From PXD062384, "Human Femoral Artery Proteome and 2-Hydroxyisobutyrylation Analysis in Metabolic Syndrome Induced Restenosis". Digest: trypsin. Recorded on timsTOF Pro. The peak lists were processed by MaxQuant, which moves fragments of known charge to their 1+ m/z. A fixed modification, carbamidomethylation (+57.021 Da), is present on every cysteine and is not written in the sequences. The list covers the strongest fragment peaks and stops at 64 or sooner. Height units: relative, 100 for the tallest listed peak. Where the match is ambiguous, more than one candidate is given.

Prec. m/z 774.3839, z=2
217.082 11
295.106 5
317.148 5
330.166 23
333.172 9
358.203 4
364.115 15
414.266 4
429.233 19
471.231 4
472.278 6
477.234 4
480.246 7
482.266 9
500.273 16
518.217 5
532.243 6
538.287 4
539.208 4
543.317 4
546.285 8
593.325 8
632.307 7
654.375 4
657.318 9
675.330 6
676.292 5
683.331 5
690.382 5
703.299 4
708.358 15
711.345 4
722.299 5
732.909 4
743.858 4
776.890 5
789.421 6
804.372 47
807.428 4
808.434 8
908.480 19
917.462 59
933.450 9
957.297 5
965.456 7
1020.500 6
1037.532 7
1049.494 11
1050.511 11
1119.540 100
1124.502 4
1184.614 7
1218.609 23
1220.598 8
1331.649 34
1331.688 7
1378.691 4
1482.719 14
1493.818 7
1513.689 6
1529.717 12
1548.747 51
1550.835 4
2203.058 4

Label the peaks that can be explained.
546.285: y(4), 675.330: y(5), 804.372: y(6), 917.462: y(7), 1119.540: y(9), 1218.609: y(10), 1331.688: y(11), 217.082: b(2), 330.166: b(3), 429.233: b(4), 500.273: b(5), 657.318: y(5)-H2O, 482.266: b(5)-H2O, 472.278: a(5)

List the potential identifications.
SELVAMLEEEELR 99%